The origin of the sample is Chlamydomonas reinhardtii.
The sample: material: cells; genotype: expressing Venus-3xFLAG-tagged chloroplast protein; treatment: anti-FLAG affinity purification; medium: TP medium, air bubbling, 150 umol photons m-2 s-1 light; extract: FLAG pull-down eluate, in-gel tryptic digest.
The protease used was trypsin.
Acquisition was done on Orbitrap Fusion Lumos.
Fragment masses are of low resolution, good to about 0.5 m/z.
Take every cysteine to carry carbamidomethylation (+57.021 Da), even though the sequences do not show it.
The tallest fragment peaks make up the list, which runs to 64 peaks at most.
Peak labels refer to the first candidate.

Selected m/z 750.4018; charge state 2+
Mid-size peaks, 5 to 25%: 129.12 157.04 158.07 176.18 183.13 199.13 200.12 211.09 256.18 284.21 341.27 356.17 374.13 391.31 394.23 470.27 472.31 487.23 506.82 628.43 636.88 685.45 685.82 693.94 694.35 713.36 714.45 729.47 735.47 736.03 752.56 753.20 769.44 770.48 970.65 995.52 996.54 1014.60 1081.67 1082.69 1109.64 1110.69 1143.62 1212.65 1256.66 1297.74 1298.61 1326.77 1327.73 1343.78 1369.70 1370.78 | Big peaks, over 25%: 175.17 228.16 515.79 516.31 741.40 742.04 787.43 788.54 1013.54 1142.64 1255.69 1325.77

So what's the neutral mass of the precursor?
A neutral mass of 1498.789 Da follows from (m/z − 1.00728) × 2.

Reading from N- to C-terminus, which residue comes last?
It is arginine (R).

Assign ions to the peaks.
- y1 +R, 175.17
- y3 +SE, 391.31
- y6 +PWI, 787.43
- y6^2, 394.23
- y7^2 +R, 472.31
- y8^2 +S, 515.79
- y10^2 +LE, 636.88
- y11^2 +N, 694.35
- b2 +IN, 228.16
- b3 +L, 341.27
- b4 +E, 470.27
- b6 +SR, 713.36
- b8 +PW, 996.54
- b9 +I, 1109.64
- b11 +SE, 1325.77
- y1-NH3, 158.07
- y3-NH3, 374.13
- y4-NH3, 487.23
- y6-H2O, 769.44
- y8-NH3, 1013.54
- y8-H2O^2, 506.82
- y9-NH3, 1142.64
- y10-NH3, 1255.69
- y11-NH3, 1369.70
- b2-NH3, 211.09
- a2, 200.12
- a9, 1081.67
- a11, 1297.74
- p-H2O^2, 741.40
- b6 M+1, 714.45
- y6 M+1, 788.54
- y8-NH3 M+1, 1014.60
- b9 M+1, 1110.69
- y9-NH3 M+1, 1143.62
- y10-NH3 M+1, 1256.66
- b11 M+1, 1326.77
- y11-NH3 M+1, 1370.78

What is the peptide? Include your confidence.
INLESRPWISER
Estimated confidence: very high

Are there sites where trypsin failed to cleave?
Zero missed sites.